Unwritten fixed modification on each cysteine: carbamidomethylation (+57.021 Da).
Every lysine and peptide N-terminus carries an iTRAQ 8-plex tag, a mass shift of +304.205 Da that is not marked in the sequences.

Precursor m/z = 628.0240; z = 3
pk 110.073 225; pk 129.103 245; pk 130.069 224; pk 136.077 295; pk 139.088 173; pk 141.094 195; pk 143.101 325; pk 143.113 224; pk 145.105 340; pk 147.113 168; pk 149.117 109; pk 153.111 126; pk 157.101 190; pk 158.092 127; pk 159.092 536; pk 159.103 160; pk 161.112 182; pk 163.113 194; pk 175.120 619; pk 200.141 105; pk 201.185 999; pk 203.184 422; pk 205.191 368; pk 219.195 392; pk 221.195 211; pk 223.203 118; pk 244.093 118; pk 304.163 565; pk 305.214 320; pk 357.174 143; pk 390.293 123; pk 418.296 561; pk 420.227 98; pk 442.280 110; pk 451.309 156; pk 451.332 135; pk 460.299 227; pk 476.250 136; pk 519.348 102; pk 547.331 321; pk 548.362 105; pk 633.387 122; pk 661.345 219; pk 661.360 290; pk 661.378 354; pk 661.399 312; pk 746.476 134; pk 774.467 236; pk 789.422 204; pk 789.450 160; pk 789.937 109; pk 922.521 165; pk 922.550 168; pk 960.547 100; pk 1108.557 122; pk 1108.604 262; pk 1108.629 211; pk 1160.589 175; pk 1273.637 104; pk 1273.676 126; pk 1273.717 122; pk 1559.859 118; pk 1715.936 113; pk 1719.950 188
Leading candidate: LENLWGKEER
Match confidence: high
Protein: Galectin (LGALS3, A0ABI7Z349)
Order not fixed by the main ion series: G6-E8
Peak annotations:
* 175.120 = y1
* 304.163 = y2
* 922.521 = y5
* 1108.604 = y6
* 418.296 = b1
* 547.331 = b2
* 661.378 = b3
* 774.467 = b4
* 960.547 = b5
* 158.092 = y1-NH3
* 519.348 = a2
* 633.387 = a3
* 357.174 = internal-ENL
* 159.092 = immonium W
* 305.214 = whole tag

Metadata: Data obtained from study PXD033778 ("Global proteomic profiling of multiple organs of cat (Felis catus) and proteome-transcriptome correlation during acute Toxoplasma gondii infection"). The origin of the sample is Felis catus. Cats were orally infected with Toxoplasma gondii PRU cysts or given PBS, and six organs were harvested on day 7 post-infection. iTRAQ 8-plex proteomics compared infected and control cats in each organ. Experimental condition: time: 7 days post-infection. Cleaved with trypsin. The experiment used TripleTOF 5600 as its mass spectrometer.